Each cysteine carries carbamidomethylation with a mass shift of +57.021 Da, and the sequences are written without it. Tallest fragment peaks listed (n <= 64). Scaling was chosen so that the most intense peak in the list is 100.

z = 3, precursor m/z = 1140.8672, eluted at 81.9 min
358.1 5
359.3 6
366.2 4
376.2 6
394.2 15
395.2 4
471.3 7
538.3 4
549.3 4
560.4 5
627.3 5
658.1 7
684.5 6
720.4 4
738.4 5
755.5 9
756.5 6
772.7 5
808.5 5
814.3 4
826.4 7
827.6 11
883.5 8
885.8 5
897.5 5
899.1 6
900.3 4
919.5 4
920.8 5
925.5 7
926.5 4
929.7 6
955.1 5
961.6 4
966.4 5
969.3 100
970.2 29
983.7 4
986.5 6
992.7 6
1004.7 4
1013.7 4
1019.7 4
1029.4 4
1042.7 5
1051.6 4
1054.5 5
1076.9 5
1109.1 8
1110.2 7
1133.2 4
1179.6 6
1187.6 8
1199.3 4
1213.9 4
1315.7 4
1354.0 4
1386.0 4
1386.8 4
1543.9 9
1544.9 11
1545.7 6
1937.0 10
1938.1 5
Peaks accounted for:
376.2 b3
471.3 b4-H2O
560.4 b5
720.4 y6
827.6 y14-H2O²⁺
883.5 y7
969.3 y17²⁺
986.5 b9
1543.9 y13
1544.9 y13 13C
1937.0 y17
1938.1 y17 13C
Ranked matches:
* EM(+15.99)VLAPSLEEQAAVPPAQPAYETVYGDEEDR - highly likely
PTMs: oxidation on M2
Chemical formula: C148H226N36O55S
Calculated mass: 3419.5715 Da
Error: +2.4 ppm
Explained intensity: 38%
Cleavages seen: 7 of 30
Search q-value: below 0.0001
Observed mass: 3419.580 Da

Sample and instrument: The specimen is from Toxoplasma gondii. For digestion, trypsin was used. Acquisition instrument: Orbitrap Eclipse. Fragment m/z values are accurate only to about 0.5.